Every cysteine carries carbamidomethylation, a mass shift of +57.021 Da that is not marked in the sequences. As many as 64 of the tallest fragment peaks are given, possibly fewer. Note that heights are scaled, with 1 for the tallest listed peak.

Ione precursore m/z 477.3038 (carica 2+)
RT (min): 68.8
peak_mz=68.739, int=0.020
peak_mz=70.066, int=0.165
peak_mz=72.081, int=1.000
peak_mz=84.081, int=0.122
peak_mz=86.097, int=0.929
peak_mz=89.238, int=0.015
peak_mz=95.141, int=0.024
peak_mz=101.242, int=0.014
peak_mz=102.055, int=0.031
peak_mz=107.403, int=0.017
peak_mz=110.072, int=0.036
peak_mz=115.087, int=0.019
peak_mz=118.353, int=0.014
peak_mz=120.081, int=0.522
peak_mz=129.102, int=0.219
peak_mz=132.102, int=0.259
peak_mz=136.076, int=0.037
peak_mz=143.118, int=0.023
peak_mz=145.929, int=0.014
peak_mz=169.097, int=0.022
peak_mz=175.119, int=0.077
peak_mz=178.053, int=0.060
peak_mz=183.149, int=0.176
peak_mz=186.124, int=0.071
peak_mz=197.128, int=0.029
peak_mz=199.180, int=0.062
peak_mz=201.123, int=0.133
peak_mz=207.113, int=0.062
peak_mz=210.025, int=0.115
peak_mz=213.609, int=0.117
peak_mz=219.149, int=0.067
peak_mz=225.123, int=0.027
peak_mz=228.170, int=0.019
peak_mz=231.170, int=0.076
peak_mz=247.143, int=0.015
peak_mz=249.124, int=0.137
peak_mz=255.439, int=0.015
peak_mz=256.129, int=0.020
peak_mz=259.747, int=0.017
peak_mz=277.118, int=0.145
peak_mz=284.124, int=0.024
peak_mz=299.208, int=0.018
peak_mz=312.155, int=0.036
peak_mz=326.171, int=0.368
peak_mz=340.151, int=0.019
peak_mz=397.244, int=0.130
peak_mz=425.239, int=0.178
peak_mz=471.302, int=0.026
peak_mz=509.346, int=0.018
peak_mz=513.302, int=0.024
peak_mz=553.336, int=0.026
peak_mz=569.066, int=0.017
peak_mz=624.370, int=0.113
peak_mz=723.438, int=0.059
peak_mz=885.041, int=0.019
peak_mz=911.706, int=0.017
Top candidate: LGKPLDVVI (confidence 0.55)
Precursor neutral mass: 952.593 Da
Fragment annotation:
70.066  immonium P
72.081  immonium V
84.081  immonium K-NH3
86.097  immonium L/I
132.102  y1
143.118  a2
186.124  int(GK)
231.170  y2
299.208  b3
326.171  int(PLD)
425.239  int(PLDV)
509.346  b5
624.370  b6
723.438  b7

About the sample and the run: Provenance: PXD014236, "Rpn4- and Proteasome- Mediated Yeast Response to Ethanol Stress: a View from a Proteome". The specimen is from Saccharomyces cerevisiae. Sample details: medium: YPD. Peptides were generated by digestion with trypsin. Acquired on Q Exactive HF.